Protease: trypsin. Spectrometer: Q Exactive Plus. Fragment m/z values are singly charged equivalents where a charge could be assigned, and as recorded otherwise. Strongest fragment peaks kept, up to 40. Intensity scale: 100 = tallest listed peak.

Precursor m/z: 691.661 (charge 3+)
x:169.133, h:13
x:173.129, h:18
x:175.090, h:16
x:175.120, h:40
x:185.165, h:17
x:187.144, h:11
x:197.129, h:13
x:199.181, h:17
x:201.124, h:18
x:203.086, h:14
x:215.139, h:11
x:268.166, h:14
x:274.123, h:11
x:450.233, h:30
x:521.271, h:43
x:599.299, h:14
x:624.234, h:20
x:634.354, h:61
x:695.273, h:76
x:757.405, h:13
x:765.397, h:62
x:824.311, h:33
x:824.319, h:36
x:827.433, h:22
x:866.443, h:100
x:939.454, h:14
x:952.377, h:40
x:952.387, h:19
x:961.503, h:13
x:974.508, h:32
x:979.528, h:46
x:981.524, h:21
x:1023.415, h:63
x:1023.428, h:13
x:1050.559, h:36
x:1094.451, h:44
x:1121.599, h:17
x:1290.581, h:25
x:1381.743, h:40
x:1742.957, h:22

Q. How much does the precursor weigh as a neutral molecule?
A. Neutral mass = 3 × (m/z − 1.00728) = 2071.961 Da.

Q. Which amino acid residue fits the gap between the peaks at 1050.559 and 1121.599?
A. The observed gap, 71.040, agrees with the residue mass of alanine (A), 71.037.

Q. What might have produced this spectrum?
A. HQDGDAAEQAALTMIASSTR, 99%

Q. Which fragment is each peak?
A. 175.12 [y(1)], 187.14 [LT-CO internal], 197.13 [LT-H2O internal], 215.14 [LT internal], 450.23 [y(4)], 521.27 [y(5)], 624.23 [b(6)], 634.35 [y(6)], 695.27 [b(7)], 765.40 [y(7)], 824.32 [b(8)], 866.44 [y(8)], 952.38 [b(9)], 979.53 [y(9)], 1023.42 [b(10)], 1050.56 [y(10)], 1094.45 [b(11)], 1121.60 [y(11)], 1290.58 [b(13)-H2O]

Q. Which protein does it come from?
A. Transcriptional regulator (DN595_02870, A0AB37VNQ8), residues 204 to 223 (not unique: other genes encoding it, 3).

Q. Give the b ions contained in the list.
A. b6, b7, b8, b9, b10 and b11.

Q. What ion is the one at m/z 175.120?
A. m/z 175.120, ion y(1), the last residue (R), charge 1+.